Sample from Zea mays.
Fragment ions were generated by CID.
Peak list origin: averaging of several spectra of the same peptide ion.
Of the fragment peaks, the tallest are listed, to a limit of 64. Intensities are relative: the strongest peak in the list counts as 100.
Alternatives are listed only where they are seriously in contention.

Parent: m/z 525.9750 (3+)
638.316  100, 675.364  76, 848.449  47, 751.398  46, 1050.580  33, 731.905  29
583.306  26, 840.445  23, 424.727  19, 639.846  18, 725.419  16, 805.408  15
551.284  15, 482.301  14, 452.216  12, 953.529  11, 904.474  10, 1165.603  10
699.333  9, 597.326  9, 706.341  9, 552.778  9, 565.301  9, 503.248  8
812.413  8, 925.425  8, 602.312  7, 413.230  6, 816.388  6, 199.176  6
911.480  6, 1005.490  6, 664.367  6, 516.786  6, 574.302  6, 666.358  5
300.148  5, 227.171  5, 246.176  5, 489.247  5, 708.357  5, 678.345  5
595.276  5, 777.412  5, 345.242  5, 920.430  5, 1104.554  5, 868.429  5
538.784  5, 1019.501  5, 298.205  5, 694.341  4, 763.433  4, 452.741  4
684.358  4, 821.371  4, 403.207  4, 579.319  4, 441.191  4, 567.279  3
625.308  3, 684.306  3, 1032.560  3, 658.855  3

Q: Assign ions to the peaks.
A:
| m/z | ion |
|---|---|
| 246.176 | y2 |
| 345.242 | y3 |
| 482.301 | y4 |
| 597.326 | y5 |
| 725.419 | y6 |
| 840.445 | y7 |
| 953.529 | y8 |
| 1050.580 | y9 |
| 1165.603 | y10 |
| 583.306 | y10²⁺ |
| 639.846 | y11²⁺ |
| 675.364 | y12²⁺ |
| 731.905 | y13²⁺ |
| 227.171 | b2 |
| 298.205 | b3 |
| 579.319 | y5-H2O |
| 1032.560 | y9-H2O |
| 516.786 | y9-H2O²⁺ |
| 574.302 | y10-H2O²⁺ |
| 666.358 | y12-H2O²⁺ |
| 199.176 | a2 |
| 300.148 | internal ALD |
| 413.230 | internal LALD |
| 441.191 | internal DPLD |
| 706.341 | internal PLDKDH |

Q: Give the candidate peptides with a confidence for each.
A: LLALDPLDKDHVVK
Confidence in the match: firm, 99%

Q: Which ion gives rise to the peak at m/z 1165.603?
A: The ion at m/z 1165.603 is y10, corresponding to the last 10 residues (DPLDKDHVVK), charge 1+.

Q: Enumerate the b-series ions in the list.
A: b2 and b3.

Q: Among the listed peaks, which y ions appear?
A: y2, y3, y4, y5, y6, y7, y8, y9, y10, y11, y12 and y13.